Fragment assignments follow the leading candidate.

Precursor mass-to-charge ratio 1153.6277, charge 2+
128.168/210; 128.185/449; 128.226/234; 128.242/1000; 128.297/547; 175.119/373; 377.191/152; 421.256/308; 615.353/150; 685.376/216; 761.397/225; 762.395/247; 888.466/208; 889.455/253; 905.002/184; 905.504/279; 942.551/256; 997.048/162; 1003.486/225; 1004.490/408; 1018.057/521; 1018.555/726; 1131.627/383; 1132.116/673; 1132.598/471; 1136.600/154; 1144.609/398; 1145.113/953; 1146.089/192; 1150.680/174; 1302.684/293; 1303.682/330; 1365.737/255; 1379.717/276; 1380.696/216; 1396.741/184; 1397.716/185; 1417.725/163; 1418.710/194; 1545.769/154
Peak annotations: y1+ (175.12) | y6+ (685.38) | b17++ (888.47) | y16++ (905.00) | y16++ isotope (905.50) | y18++ (1018.06) | y18++ isotope (1018.56) | precursor-H2O++ (1144.61) | precursor-NH3++ (1145.11) | y12-NH3+ (1379.72) | y12+ (1396.74)
Candidates, best first: {"TAVPELTVVPVEETRPGWVAR": 0.90}
PTMs: none
Chemical formula: C104H168N28O31
Calculated monoisotopic mass: 2305.2430 Da
Mass error: -0.9 ppm
Explained intensity: 33%
Bond coverage: 6 of 20
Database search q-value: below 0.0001
Source protein: Nucleoside-diphosphate sugar epimerase (Amuc_0441, B2UNG7)
Location: 189-209
Organism: Akkermansia muciniphila
Residues the ladder does not order: T1-V3, P4-E5, L6-V9, P10-R15, P16-G17, W18-A20
Probable second peptide in the scan: GYRPVSIDDAGVALEPAGDFVR [z=2] - b3+ (377.19) | y3+ (421.26) | y7+ (761.40) | b9+ (1003.49)

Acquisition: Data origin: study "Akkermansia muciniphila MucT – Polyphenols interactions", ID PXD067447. The sample was prepared from Akkermansia muciniphila ATCC BAA-835. Conditions of this sample: strain: MucT (ATCC BAA-835); material: cells; medium: basal medium; treatment: vehicle control; time: 12 h. The proteins underwent trypsin digestion. The peptide ions were fragmented by HCD; the mass spectrometer was Orbitrap Exploris 480.